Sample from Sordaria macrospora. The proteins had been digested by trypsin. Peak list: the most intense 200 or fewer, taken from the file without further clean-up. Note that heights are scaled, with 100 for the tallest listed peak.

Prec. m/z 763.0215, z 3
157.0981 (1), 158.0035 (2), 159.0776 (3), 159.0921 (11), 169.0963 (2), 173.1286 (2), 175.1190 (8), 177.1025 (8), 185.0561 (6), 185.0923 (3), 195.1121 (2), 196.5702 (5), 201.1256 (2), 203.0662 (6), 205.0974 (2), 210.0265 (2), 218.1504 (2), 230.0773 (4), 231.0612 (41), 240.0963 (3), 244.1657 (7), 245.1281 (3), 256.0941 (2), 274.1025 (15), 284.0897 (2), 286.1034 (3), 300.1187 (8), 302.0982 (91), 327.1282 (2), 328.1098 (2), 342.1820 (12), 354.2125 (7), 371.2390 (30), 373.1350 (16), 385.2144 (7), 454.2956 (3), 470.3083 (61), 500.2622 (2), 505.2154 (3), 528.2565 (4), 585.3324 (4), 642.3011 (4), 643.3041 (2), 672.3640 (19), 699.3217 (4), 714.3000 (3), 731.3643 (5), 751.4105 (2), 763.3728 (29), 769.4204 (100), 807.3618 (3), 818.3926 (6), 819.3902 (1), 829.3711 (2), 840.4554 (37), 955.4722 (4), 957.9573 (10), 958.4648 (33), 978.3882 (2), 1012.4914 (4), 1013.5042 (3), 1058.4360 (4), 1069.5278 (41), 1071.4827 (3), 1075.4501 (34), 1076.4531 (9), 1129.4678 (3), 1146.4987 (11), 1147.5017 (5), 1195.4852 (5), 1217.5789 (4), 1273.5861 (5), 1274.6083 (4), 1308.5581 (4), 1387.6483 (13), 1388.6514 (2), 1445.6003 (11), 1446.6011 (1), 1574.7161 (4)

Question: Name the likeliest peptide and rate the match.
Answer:
1) N(deam)DAAPPFWNGFGGDAPSDVPVR - confident

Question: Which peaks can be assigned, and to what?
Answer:
- internal-PS-CO, 157.10
- Imm-W, 159.09
- internal-AP, 169.10
- y1, 175.12
- internal-GF-CO, 177.10
- internal-PS, 185.09
- internal-PP, 195.11
- a2, 203.07
- internal-GF, 205.10
- internal-GGD, 230.08
- b2, 231.06
- internal-PF, 245.13
- a3, 274.10
- b3-H2O, 284.09
- internal-PSD, 300.12
- b3, 302.10
- internal-PPF, 342.18
- y3-NH3, 354.21
- y3, 371.24
- b4, 373.14
- y7(2+), 385.21
- y4, 470.31
- internal-FWNG, 505.22
- internal-PPFW, 528.26
- y5, 585.33
- internal-PPFWN, 642.30
- internal-PPFWN isotope, 643.30
- y6, 672.36
- internal-PPFWNG, 699.32
- b7, 714.30
- y7-H2O, 751.41
- y7, 769.42
- y8, 840.46
- y9, 955.47
- y18(2+), 957.96
- y10, 1012.49
- y11, 1069.53
- y14, 1387.65
- y14 isotope, 1388.65

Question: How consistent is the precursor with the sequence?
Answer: Since the calculated m/z is 763.0187, the error works out to +3.7 ppm.

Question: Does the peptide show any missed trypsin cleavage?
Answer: It has none.

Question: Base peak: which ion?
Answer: The peak at m/z 769.4204 belongs to y7, i.e. the last 7 residues (PSDVPVR), charge 1+.